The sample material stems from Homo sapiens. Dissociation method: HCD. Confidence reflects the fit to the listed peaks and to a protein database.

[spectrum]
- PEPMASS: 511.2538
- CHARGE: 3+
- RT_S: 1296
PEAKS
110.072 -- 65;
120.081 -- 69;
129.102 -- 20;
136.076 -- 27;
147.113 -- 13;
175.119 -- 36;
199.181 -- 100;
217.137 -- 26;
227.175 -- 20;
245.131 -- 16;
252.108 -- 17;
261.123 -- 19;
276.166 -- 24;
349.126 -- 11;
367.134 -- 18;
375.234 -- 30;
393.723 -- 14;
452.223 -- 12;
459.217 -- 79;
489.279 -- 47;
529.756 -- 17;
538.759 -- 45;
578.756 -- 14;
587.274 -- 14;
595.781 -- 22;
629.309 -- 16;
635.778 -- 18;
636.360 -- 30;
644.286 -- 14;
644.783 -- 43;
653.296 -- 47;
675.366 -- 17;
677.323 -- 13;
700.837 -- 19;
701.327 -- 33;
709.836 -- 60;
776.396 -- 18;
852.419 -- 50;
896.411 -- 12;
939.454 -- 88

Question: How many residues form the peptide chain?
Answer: Its length is 13 residues.

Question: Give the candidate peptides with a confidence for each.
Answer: LLDNHSSEFNVTR
Probability correct: 99%

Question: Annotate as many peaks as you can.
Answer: 110.072 -> immonium H, 120.081 -> immonium F, 175.119 -> y1, 199.181 -> a2, 227.175 -> b2, 252.108 -> internal NH, 276.166 -> y2, 367.134 -> internal DNH, 375.234 -> y3, 489.279 -> y4, 529.756 -> y9-H2O^2+, 538.759 -> y9^2+, 595.781 -> y10^2+, 644.286 -> y11-H2O^2+, 644.783 -> y11-NH3^2+, 653.296 -> y11^2+, 700.837 -> y12-H2O^2+, 701.327 -> y12-NH3^2+, 709.836 -> y12^2+, 852.419 -> y7, 896.411 -> b8, 939.454 -> y8

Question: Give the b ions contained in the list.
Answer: b2 and b8.